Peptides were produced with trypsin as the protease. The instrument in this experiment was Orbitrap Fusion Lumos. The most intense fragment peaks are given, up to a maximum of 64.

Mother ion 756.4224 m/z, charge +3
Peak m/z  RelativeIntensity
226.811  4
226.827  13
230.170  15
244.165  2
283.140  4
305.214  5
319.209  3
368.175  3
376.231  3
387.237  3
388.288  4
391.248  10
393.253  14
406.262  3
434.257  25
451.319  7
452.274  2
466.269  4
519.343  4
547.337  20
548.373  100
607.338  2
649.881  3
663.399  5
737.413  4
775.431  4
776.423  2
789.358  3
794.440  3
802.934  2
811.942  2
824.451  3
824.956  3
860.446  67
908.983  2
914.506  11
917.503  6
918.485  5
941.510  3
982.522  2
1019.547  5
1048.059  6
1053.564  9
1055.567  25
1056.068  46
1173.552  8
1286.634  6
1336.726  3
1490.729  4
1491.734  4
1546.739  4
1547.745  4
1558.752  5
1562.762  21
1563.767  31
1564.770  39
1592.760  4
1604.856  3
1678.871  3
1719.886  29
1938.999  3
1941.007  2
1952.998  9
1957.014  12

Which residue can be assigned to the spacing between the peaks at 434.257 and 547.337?
A difference of 113.080 is observed; it matches leucine or isoleucine (L/I), residue mass 113.084.

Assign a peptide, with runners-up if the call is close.
[+304.2071]-EIPMRPGQLFMDPK[+304.2071]
Estimated confidence: 0.99

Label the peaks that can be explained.
internal-PGQ (283.140); intact tag (305.214); a1 (406.262); b1 (434.257); y1 (451.319); b5++ (466.269); a2 (519.343); b2 (547.337); y2 (548.373); b8++ (607.338); y3 (663.399); b10++ (737.413); b4 (775.431); y4-H2O (776.423); y4 (794.440); b11++ (802.934); b12++ (860.446); b5-NH3 (914.506); y13++ (917.503); y5 (941.510); y9 (1336.726); b11 (1604.856); b12 (1719.886)

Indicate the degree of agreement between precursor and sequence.
Calc. m/z 756.4227, error -0.4 ppm.